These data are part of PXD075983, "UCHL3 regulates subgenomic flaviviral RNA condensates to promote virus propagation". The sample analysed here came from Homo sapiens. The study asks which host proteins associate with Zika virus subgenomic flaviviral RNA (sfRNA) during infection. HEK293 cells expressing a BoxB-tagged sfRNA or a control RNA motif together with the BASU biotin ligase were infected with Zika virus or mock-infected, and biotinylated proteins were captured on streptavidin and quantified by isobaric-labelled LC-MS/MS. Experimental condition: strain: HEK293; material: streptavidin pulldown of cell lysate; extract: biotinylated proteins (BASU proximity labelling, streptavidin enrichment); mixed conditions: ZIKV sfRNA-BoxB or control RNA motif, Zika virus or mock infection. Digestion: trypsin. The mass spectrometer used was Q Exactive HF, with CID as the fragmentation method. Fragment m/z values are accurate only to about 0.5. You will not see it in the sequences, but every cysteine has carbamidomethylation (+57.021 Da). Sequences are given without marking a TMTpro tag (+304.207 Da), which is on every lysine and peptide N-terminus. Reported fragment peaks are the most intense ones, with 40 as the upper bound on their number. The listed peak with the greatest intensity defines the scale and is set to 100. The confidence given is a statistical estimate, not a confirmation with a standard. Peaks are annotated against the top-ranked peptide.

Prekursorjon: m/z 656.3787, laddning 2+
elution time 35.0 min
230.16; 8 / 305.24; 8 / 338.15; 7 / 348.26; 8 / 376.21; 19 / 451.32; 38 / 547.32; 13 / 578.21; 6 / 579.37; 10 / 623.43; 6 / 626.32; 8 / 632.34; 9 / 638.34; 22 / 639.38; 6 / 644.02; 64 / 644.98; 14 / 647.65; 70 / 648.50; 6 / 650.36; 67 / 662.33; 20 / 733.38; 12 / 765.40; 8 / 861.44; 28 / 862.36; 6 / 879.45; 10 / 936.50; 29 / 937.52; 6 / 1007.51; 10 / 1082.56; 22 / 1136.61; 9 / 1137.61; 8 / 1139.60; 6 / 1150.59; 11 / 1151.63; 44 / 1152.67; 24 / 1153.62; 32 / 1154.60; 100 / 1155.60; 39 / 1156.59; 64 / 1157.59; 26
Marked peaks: y(1) +K at 451.32, y(2) +Q at 579.37, y(3) +A at 650.36, y(4) +D at 765.40, y(5) +N at 879.45, y(6) +G at 936.50, b(1) +A at 376.21, b(3) +GN at 547.32, b(4) +D at 662.33, b(5) +A at 733.38, b(6) +Q at 861.44, y(3)-H2O at 632.34, a(1) at 348.26, precursor-H2O^2 at 647.65, y(6)+i at 937.52
Sequence: AGNDAQK [very strong]
PTMs: only the fixed ones | Monoisotopic mass: 1310.7440 Da | Bond coverage: 6 of 6 | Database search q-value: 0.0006 | Protein: Nicotinamide/nicotinic acid mononucleotide adenylyltransferase 1 (NMNAT1, Q9HAN9) | Neutral mass: 1310.743 Da